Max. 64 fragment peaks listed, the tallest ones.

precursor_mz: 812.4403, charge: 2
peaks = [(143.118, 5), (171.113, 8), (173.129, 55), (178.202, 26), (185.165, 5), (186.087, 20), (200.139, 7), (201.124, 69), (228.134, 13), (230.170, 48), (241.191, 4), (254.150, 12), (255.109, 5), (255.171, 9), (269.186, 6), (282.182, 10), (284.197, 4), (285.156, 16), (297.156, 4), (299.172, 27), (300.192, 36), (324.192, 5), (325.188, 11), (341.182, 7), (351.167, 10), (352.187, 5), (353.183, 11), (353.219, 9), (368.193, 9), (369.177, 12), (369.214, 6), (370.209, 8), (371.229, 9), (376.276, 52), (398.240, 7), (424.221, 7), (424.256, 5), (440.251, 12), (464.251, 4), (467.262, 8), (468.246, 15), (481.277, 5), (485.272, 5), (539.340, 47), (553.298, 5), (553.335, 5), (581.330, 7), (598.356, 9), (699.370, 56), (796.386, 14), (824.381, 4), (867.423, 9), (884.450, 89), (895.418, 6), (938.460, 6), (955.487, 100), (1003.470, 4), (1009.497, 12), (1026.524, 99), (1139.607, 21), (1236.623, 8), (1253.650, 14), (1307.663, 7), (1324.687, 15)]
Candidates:
* SLVANLAAANC[+57.0215]YK[+229.1629] [high]
Calculated mass: 1622.8653 Da
Mass error: +0.4 ppm
Share of listed intensity explained: 82%
Backbone bonds with an ion: 10 of 12
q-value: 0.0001
Neutral mass: 1622.866 Da
Order taken from the database: S1-L2, A9-N10
Marked peaks:
143.118  int(VA-CO)
171.113  int(VA)
173.129  a2
186.087  int(AN)
200.139  int(NL-CO)
201.124  b2
228.134  int(NL)
230.170  intact tag
282.182  b3-H2O
284.197  int(LVA)
285.156  int(VAN)
299.172  int(ANL)
300.192  b3
353.219  b4-H2O
370.209  int(ANLA)
371.229  b4
376.276  y1
398.240  int(LVAN)
467.262  b5-H2O
468.246  b5-NH3
485.272  b5
539.340  y2
581.330  b6-NH3
598.356  b6
699.370  y3
796.386  y4-NH3
867.423  y5-NH3
884.450  y5
938.460  y6-NH3
955.487  y6
1009.497  y7-NH3
1026.524  y7
1139.607  y8
1236.623  y9-NH3
1253.650  y9
1307.663  y10-NH3
1324.687  y10

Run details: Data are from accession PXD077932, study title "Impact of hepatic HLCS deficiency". Organism of origin: Mus musculus. Sample conditions: run type: fraction series; material: liver; genotype: Hlcs floxed; time: 24 h fasted; tmt mix: eGFP-injected control and iCre-injected Hlcs liver knockout; fraction: 4. Proteins were digested with trypsin. Instrument: Orbitrap Fusion Lumos, HCD.